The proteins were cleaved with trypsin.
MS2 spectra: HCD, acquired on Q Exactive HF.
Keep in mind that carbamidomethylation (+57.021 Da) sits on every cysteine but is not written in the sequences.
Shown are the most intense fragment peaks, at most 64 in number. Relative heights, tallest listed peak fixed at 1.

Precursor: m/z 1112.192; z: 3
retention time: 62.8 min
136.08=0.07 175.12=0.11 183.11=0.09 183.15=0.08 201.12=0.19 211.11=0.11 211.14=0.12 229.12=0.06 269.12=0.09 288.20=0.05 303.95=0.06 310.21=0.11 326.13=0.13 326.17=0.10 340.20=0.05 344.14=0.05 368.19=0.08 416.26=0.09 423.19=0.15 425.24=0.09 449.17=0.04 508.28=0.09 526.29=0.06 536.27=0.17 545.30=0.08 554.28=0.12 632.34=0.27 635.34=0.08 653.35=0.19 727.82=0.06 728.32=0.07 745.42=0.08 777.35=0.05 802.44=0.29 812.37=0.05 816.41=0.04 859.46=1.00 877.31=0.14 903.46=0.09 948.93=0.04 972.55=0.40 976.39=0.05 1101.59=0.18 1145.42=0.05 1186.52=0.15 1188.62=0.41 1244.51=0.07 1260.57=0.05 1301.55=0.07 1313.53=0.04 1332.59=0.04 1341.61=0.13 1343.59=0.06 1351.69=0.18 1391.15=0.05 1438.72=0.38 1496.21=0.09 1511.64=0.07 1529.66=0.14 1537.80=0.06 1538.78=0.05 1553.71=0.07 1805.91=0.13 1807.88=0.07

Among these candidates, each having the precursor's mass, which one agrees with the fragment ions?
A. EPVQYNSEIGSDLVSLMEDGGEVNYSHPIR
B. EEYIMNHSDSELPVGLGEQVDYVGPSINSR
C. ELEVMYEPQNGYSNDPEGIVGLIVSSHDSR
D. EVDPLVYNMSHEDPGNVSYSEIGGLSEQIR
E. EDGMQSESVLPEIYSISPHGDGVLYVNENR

The answer is D.

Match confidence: 99%
Assignments: 175.12 y1; 288.20 y2; 416.26 y3; 545.30 y4; 632.34 y5; 745.42 y6; 802.44 y7; 859.46 y8; 972.55 y9; 1101.59 y10; 1188.62 y11; 1351.69 y12; 1438.72 y13; 1537.80 y14; 1805.91 y17; 903.46 y17^2+; 1341.61 y24^2+; 1391.15 y25^2+; 1496.21 y27^2+; 1553.71 y28^2+; 229.12 b2; 344.14 b3; 554.28 b5; 653.35 b6; 816.41 b7; 1529.66 b13; 948.93 b17^2+; 211.11 b2-18; 326.13 b3-18; 423.19 b4-18; 536.27 b5-18; 635.34 b6-18; 1511.64 b13-18; 1343.59 b25-17^2+; 201.12 a2; 526.29 a5; 183.15 PL-28 internal; 211.14 PL internal; 269.12 PGN internal; 310.21 PLV internal; 326.17 DPL internal; 368.19 PGNV internal; 425.24 VDPL internal; 136.08 immonium Y